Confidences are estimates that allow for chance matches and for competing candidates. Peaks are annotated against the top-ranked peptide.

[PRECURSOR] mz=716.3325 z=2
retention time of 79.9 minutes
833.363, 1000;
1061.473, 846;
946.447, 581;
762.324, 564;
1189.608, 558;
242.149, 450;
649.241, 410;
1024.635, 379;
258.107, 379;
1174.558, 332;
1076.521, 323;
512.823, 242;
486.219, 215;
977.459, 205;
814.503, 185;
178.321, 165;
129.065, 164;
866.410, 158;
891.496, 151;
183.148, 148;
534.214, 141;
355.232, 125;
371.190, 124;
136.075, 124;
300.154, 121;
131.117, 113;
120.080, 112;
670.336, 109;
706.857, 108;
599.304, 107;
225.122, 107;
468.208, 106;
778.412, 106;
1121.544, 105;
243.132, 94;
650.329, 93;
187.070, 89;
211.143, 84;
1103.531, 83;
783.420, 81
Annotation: b2 = 129.065, internal-GE = 187.070, internal-EL-18 = 225.122, internal-EL = 243.132, b3 = 258.107, internal-GEL = 300.154, b4 = 371.190, b5-18 = 468.208, b5 = 486.219, y3 = 534.214, b6 = 599.304, y4 = 649.241, b7 = 670.336, y5 = 762.324, b8 = 783.420, y6 = 833.363, y7 = 946.447, y8 = 1061.473, y9 = 1174.558
Ranked matches:
1) AGELDLAIDMC[+125.0477]R - secure
Modified residues: N-ethylmaleimide on C11
Intensity explained: 58%
Measured neutral mass: 1430.650 Da
Residues whose order the peaks leave open: A1-G2, M10-R12

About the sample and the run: Species listed for the study: Yarrowia lipolytica and Rhodotorula toruloides. The sample: strain: IFO0880; material: cells; method: label-free data-dependent acquisition, Orbitrap Fusion Lumos. Proteins were cut into peptides with trypsin. MS/MS fragmentation: HCD.